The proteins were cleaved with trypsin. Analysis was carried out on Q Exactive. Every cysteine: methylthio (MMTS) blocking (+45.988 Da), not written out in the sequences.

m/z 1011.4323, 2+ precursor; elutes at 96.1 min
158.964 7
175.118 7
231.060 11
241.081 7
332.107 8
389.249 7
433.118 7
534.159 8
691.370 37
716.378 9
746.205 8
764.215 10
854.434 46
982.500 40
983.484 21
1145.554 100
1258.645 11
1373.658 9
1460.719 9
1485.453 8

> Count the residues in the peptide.
Length: 17 residues.

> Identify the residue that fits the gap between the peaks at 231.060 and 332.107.
The gap comes to 101.047. The residue that fits is threonine (T), residue mass 101.048.

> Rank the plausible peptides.
DDTDDSDIYQYSSQTLR
Reliability: very high

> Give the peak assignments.
m/z 175.118: y(1)
m/z 389.249: y(3)
m/z 691.370: y(6)
m/z 854.434: y(7)
m/z 982.500: y(8)
m/z 1145.554: y(9)
m/z 1258.645: y(10)
m/z 1373.658: y(11)
m/z 231.060: b(2)
m/z 332.107: b(3)
m/z 764.215: b(7)
m/z 746.205: b(7)-H2O
m/z 433.118: DDSD internal

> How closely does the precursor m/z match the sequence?
The expected m/z is 1011.4322, making the error +0.1 ppm.

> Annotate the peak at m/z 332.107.
m/z: 332.107 | Ion: b(3) | Description: the first 3 residues (DDT), charge 1+